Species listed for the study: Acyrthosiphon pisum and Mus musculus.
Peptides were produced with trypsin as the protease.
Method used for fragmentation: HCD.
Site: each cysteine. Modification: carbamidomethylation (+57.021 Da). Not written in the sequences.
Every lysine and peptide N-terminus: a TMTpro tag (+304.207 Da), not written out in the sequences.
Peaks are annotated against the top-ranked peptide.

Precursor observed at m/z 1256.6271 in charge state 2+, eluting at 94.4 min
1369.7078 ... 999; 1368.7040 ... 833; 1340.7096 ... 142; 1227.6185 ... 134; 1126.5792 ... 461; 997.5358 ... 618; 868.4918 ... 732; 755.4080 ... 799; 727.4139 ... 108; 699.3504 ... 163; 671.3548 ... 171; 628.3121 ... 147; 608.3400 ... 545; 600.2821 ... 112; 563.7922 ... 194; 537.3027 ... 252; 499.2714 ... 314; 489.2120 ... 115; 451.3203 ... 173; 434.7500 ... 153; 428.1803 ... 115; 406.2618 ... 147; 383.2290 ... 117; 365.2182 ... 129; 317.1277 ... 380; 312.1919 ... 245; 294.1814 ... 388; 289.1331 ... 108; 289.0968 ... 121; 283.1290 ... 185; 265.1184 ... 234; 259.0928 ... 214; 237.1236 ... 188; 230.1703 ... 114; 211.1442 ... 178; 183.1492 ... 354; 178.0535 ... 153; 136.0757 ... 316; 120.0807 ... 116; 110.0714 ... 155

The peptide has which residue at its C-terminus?
Residue: tyrosine (Y).

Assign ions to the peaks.
F immonium 120.0807, Y immonium 136.0757, int. LP-CO 183.1492, int. LP 211.1442, int. EE 259.0928, y2-H2O+ 265.1184, y2+ 283.1290, int. ACG 289.0968, int. PIT-H2O 294.1814, int. PIT 312.1919, int. CGV 317.1277, int. PITA 383.2290, b1+ 406.2618, y3-H2O+ 428.1803, b2+ 537.3027, int. PITACG 600.2821, b3+ 608.3400, a4+ 727.4139, b4+ 755.4080, b5+ 868.4918, b6+ 997.5358, b7+ 1126.5792, a9+ 1340.7096, b9+ 1368.7040, b9+ M+1 1369.7078

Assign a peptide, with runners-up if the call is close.
#1 TMAFLEEELPITACGVYTY [almost certain, 99%]

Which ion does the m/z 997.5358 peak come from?
The peak at m/z 997.5358 is assigned to b6+, which represents the first 6 residues (TMAFLE), charge 1+.

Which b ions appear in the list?
b1, b2, b3, b4, b5, b6, b7 and b9.

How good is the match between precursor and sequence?
Error +6.3 ppm vs. calculated m/z 1256.6192.

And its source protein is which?
Pregnancy zone protein (Pzp, Q61838, Mus musculus), residues 236 to 254.